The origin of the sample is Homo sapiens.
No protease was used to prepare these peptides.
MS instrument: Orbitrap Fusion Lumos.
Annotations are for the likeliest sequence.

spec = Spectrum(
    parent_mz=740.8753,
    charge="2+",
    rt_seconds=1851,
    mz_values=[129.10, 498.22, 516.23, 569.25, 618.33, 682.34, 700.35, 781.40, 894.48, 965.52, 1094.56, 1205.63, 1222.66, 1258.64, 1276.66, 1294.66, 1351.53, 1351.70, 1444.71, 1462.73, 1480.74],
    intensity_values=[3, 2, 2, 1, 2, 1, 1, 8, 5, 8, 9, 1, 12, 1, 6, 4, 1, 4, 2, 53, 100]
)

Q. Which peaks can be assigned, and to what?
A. 618.33 = y4, 781.40 = y5 +Y, 894.48 = y6 +I, 965.52 = y7 +A, 1094.56 = y8 +E, 1222.66 = y9 +K, 1351.70 = y10 +E, 516.23 = b4, 700.35 = b6 +AI, 1276.66 = b10, 1205.63 = y9-NH3, 498.22 = b4-H2O, 569.25 = b5-H2O, 682.34 = b6-H2O, 1258.64 = b10-H2O, 1480.74 = parent

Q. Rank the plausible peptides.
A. EEKEAIYKERW
Reliability: 99%

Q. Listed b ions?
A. b4, b6 and b10.

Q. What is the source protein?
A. ATP-dependent DNA/RNA helicase DHX36 (DHX36, Q9H2U1), residues 433 to 443.

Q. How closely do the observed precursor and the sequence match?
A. The theoretical value, m/z 740.8752, yields a relative error of +0.2 ppm.